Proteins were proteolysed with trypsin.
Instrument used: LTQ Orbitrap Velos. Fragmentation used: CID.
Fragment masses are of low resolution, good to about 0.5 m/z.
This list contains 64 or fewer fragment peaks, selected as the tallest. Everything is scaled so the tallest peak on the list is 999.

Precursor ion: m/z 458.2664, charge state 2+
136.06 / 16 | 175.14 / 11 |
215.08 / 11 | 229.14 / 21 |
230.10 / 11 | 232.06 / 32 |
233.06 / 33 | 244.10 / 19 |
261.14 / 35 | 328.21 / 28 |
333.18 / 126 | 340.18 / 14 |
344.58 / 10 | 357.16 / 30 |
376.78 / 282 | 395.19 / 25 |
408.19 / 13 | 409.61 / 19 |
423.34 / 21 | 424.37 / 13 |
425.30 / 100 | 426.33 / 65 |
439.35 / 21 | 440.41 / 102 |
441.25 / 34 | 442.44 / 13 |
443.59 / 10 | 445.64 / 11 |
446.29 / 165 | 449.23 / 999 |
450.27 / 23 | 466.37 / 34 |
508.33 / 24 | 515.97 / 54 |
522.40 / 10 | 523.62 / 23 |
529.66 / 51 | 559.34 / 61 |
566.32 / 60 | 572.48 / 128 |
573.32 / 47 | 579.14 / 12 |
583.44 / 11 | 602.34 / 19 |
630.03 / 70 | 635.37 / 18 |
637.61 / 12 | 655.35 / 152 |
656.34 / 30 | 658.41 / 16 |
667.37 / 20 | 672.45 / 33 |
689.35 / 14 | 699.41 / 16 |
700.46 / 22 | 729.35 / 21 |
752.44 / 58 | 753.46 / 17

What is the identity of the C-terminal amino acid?
Arginine, R.

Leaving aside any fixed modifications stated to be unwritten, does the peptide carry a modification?
No, nothing to report.

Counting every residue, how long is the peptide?
8 residues in total.

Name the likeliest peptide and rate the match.
QDLLLTGR (almost certain)

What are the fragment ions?
p-H2O^2: 449.23
y4: 446.29
y6-NH3: 655.35
y3: 333.18
y5: 559.34
b5-NH3: 566.32
y6: 672.45
y2: 232.06
y6-NH3+i: 656.34
b3: 357.16
b6-NH3: 667.37

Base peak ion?
The ion observed at m/z 449.23 is p-H2O^2. It represents the whole peptide after loss of water.